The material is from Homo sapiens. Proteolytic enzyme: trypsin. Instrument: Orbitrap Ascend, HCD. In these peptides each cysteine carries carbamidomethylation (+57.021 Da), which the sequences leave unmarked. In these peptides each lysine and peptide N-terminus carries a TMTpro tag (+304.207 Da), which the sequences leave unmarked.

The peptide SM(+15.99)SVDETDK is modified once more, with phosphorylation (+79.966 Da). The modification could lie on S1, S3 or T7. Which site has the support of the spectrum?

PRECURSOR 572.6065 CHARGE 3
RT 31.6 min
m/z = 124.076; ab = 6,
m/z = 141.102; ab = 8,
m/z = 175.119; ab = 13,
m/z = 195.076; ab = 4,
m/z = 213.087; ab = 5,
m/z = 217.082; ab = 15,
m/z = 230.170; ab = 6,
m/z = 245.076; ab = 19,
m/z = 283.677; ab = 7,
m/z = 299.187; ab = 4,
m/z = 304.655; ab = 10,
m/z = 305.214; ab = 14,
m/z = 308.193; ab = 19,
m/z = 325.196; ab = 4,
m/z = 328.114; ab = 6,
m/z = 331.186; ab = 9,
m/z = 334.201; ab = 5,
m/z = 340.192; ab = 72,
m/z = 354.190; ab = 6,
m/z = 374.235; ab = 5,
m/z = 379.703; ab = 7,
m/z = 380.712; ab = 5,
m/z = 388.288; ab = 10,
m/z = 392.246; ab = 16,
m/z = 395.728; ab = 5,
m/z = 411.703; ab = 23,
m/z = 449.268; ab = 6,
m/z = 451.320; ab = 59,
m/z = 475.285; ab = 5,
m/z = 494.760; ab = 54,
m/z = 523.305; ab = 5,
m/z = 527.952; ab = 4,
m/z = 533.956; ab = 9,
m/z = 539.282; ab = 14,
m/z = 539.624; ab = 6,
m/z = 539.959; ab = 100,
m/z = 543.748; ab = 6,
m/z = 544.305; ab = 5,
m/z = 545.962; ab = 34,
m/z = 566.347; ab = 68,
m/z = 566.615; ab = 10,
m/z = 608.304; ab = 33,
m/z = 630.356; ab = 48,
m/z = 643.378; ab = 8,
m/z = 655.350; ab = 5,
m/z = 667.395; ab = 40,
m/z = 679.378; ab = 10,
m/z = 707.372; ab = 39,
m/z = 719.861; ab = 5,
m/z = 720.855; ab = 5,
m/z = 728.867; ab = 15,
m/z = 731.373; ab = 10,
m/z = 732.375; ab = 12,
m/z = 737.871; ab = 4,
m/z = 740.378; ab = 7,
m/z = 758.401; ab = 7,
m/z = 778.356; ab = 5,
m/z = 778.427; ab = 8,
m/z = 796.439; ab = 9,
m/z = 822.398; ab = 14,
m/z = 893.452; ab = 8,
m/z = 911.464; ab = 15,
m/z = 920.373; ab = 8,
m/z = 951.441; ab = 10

Site assignment: S3 (SM(+15.99)S(+79.97)VDETDK). A fit to b1 at 392.246 and b2 at 539.282 is obtained with S3 and not with S1. The ions y3 at 667.395, y4 at 796.439 and y5 at 911.464 fit S3 and not T7.

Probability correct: 0.99
Labelled peaks:
* 283.677 = y2^2
* 305.214 = whole tag
* 325.196 = y3-H2O^2
* 334.201 = y3^2
* 392.246 = b1
* 451.320 = y1
* 475.285 = b2-CH4SO
* 539.282 = b2
* 566.347 = y2
* 608.304 = b3-H3PO4
* 667.395 = y3
* 707.372 = b4-H3PO4
* 778.427 = y4-H2O
* 796.439 = y4
* 822.398 = b5-H3PO4
* 893.452 = y5-H2O
* 911.464 = y5
* 920.373 = b5
* 951.441 = b6-H3PO4